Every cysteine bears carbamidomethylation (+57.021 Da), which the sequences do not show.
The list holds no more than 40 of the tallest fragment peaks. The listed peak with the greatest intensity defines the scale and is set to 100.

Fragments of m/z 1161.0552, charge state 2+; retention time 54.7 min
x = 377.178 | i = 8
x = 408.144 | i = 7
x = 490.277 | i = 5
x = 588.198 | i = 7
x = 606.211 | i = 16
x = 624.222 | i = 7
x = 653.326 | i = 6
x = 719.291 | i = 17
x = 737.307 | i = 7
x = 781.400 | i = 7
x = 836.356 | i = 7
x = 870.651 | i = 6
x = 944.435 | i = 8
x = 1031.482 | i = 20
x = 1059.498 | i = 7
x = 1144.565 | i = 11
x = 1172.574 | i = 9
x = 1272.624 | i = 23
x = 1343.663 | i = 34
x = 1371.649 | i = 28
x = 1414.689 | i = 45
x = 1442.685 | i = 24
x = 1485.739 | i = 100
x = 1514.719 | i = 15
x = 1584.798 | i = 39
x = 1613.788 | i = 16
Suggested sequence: [Formyl]-YTDESLVAAAQLSYQYISDR
How sure: 65%
Alternative assignments: YT[Formyl]DESLVAAAQLSYQYISDR, 15%; YTDES[Formyl]LVAAAQLSYQYISDR, 5%
From protein: Chaperone protein ClpC1, chloroplastic (CLPC1, Q9FI56)
Neutral mass: 2320.096 Da
What each peak is (best match): 377.178 -> y3, 653.326 -> y5, 944.435 -> y7, 1031.482 -> y8, 1144.565 -> y9, 1272.624 -> y10, 1343.663 -> y11, 1414.689 -> y12, 1485.739 -> y13, 1584.798 -> y14, 408.144 -> b3, 624.222 -> b5, 737.307 -> b6, 836.356 -> b7, 606.211 -> b5-H2O, 719.291 -> b6-H2O

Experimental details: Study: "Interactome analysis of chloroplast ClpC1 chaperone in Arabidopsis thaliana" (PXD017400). This one is from Arabidopsis thaliana. The sample: material: rosette leaf, StrepTactin affinity eluate. Digestion was done with trypsin. Data acquired on Q Exactive.